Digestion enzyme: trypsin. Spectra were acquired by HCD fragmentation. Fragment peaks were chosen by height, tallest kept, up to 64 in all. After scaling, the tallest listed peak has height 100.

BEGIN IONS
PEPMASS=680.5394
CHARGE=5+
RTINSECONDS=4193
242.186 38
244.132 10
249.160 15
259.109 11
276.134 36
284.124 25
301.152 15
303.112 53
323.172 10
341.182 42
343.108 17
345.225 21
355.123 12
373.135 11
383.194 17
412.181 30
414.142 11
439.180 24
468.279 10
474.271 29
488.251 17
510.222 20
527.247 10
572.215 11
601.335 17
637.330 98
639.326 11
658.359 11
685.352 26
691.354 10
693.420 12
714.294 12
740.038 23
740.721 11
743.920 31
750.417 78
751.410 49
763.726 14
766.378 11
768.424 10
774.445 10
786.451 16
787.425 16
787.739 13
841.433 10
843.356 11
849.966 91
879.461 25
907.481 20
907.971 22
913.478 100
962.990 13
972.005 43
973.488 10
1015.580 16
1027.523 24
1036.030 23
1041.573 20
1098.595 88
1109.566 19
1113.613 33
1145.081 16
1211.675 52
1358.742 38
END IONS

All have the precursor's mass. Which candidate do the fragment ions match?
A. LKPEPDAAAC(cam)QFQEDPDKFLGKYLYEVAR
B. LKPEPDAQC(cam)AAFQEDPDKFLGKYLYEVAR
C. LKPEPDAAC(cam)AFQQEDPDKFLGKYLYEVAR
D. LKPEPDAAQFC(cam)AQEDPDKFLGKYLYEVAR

Option B. The b and y ions that match come to 20 for A, 22 for B, 18 for C and 17 for D.

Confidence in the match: firm
Fragment annotation: 345.225 [y3] | 474.271 [y4] | 637.330 [y5] | 750.417 [y6] | 913.478 [y7] | 1041.573 [y8] | 1098.595 [y9] | 1211.675 [y10] | 1358.742 [y11] | 743.920 [y12 2+] | 849.966 [y14 2+] | 907.481 [y15 2+] | 972.005 [y16 2+] | 1036.030 [y17 2+] | 1109.566 [y18 2+] | 740.038 [y18 3+] | 1145.081 [y19 2+] | 763.726 [y19 3+] | 242.186 [b2] | 468.279 [b4] | 751.410 [b7] | 879.461 [b8] | 962.990 [y16-H2O 2+] | 1027.523 [y17-NH3 2+] | 244.132 [int. DK] | 276.134 [int. FQ] | 284.124 [int. PDA] | 303.112 [int. C(cam)AA] | 341.182 [int. PDK] | 355.123 [int. QED-H2O] | 373.135 [int. QED] | 412.181 [int. PDAQ] | 439.180 [int. PEPD] | 488.251 [int. PDKF] | 510.222 [int. PEPDA] | 572.215 [int. PDAQC(cam)] | 601.335 [int. PDKFL] | 658.359 [int. PDKFLG]